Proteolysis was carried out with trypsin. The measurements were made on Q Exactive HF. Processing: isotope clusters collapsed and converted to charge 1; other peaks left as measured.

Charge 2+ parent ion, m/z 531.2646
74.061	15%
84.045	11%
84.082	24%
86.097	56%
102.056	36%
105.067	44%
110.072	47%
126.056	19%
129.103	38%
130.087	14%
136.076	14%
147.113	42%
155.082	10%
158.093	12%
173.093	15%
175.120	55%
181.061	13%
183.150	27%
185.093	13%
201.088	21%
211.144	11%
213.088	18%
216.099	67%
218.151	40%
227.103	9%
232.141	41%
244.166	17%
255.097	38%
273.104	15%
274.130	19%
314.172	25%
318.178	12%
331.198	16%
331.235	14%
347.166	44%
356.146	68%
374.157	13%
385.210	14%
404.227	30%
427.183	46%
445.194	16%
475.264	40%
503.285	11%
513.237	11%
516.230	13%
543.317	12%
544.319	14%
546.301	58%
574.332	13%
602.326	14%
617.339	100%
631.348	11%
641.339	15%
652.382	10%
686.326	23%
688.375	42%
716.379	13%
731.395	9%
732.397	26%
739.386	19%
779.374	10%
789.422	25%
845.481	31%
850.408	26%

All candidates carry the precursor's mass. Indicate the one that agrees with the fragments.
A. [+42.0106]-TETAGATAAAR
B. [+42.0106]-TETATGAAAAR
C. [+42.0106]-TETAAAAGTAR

C - [+42.0106]-TETAAAAGTAR.

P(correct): 99%
Peak identities:
imm T 74.061
imm E-H2O 84.045
imm E 102.056
y1-NH3 158.093
y1 175.120
b2-H2O 255.097
b3-H2O 356.146
b3 374.157
y4 404.227
b4-H2O 427.183
b4 445.194
y5 475.264
b5 516.230
y6 546.301
y7 617.339
y8 688.375
y9 789.422